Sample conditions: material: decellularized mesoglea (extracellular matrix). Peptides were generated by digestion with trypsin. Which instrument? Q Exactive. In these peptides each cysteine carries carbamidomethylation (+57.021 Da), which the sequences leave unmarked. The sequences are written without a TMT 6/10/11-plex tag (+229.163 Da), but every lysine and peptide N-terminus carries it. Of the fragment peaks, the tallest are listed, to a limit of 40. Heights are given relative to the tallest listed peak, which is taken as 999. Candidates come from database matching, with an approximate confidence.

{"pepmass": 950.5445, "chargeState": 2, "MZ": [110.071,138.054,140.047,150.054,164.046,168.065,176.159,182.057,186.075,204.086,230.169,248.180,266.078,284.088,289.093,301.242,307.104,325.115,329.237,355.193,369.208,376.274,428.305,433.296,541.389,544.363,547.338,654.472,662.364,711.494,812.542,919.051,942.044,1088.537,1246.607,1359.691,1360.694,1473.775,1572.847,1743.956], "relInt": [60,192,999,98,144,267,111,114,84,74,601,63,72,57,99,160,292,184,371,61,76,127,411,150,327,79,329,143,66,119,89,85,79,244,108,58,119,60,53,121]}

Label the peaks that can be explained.
m/z 376.27: y1
m/z 433.30: y2
m/z 547.34: y4
m/z 662.36: y5
m/z 1088.54: y9
m/z 1246.61: y11
m/z 1359.69: y12
m/z 329.24: b1
m/z 428.31: b2
m/z 541.39: b3
m/z 654.47: b4
m/z 711.49: b5
m/z 812.54: b6
m/z 301.24: a1
m/z 230.17: whole tag

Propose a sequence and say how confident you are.
VVILGTPAEEDGGGK, high, 99%